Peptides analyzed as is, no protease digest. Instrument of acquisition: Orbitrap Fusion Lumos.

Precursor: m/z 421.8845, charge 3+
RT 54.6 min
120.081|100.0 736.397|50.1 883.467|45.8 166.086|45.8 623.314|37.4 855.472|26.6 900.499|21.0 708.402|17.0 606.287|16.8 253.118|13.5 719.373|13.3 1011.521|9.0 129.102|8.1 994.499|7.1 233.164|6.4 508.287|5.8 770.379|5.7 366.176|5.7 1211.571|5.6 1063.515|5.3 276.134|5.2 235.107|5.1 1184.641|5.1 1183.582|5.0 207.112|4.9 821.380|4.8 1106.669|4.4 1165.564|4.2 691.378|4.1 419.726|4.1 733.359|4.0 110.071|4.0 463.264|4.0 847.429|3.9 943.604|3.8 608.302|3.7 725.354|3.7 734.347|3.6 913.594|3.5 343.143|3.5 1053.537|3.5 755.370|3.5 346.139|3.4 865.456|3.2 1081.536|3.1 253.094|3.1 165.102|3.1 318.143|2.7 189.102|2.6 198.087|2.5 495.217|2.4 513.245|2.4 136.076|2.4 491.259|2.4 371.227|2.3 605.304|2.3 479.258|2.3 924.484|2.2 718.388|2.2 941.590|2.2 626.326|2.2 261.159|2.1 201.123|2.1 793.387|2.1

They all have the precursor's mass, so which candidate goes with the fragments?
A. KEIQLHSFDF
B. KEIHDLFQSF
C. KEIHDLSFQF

B (KEIHDLFQSF).

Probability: 0.99
Fragment matches: immonium F 120.08 | b6 736.40 | b7 883.47 | y1 166.09 | b5 623.31 | a7 855.47 | a6 708.40 | b5-17 606.29 | y2 253.12 | b6-17 719.37 | b8 1011.52 | b8-17 994.50 | int(LF-28) 233.16 | b4 508.29 | int(IHD) 366.18 | int(FQ) 276.13 | y2-18 235.11 | immonium H 110.07 | b7-18 865.46 | b9-17 1081.54 | int(HD) 253.09 | int(EIHD) 495.22 | int(HDLF) 513.25 | b4-17 491.26 | b3 371.23 | b5-18 605.30 | int(IHDL) 479.26 | b6-18 718.39 | int(LF) 261.16